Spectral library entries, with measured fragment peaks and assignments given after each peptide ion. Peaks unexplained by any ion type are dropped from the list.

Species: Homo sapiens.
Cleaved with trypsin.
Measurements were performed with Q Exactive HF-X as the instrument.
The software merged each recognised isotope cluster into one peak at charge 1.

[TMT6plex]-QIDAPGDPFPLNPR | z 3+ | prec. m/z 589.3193
120.081: 12 imm(F)
155.082: 6 PG internal
175.119: 9 y1
183.150: 10 PL-28 internal
211.145: 8 PL internal
217.134: 27 PF-28 internal
230.171: 28 whole tag
245.129: 7 PF internal
255.146: 16 y2-17
270.109: 46 PGD internal
272.173: 16 y2
325.188: 17 PLN internal
330.235: 10 a1
341.146: 3 DAPG internal
358.230: 33 b1
369.189: 11 y3-17
386.216: 9 y3
443.319: 5 a2
471.315: 13 b2
499.300: 11 y4
579.326: 5 y5-17
586.342: 93 b3
596.353: 100 y5
629.384: 6 a4
657.379: 44 b4
743.422: 12 y6
840.473: 14 y7
926.481: 11 b7
927.484: 13 b7+i
Match probability: 99%

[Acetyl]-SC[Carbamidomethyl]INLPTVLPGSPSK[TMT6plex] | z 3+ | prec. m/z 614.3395
133.043: 33 imm(C(cam))
155.082: 28 PG internal
171.113: 7 PT-28 internal
181.098: 25 PT-18 internal
185.093: 5 SP internal
199.108: 18 PT internal
200.140: 8 IN-28 internal
228.135: 10 IN internal
230.171: 38 whole tag
242.114: 19 PGS internal
272.071: 79 b2-18
280.167: 36 PTV-18 internal
290.081: 24 b2
298.177: 26 PTV internal
376.277: 33 y1
388.166: 14 C[Carbamidomethyl]IN internal
403.166: 21 b3
411.261: 7 LPTV internal
463.309: 35 y2
517.208: 11 b4
560.362: 100 y3
629.384: 19 y4-18
630.293: 16 b5
647.395: 18 y4
704.416: 24 y5
783.458: 10 y6-18
801.469: 80 y6
Match probability: 99%

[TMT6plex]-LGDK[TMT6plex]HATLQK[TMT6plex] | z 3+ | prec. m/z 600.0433
110.072: 4 imm(H)
230.171: 62 whole tag
315.260: 6 a1
343.255: 7 b1
376.277: 15 y1
504.336: 11 y2
515.304: 27 b3
617.420: 9 y3
718.469: 15 y4
789.506: 13 y5
872.563: 7 b4
926.563: 6 y6
981.627: 15 a5
1009.622: 19 b5
1052.665: 8 a6
1080.660: 16 b6
1163.696: 4 b7-18
1181.708: 8 b7
1266.798: 5 y7-17
1283.823: 25 y7
1294.792: 4 b8
1422.848: 6 b9
1455.872: 9 y9
1798.120: 100 p
Match probability: 99%

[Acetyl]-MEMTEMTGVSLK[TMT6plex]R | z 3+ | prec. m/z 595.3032
102.055: 39 imm(E)
104.053: 36 imm(M)
146.064: 27 a1
174.059: 29 b1
175.119: 20 y1
230.171: 100 whole tag
888.585: 17 y6
989.632: 21 y7
1120.673: 31 y8
1249.714: 22 y9
1350.764: 32 y10
Match probability: 99%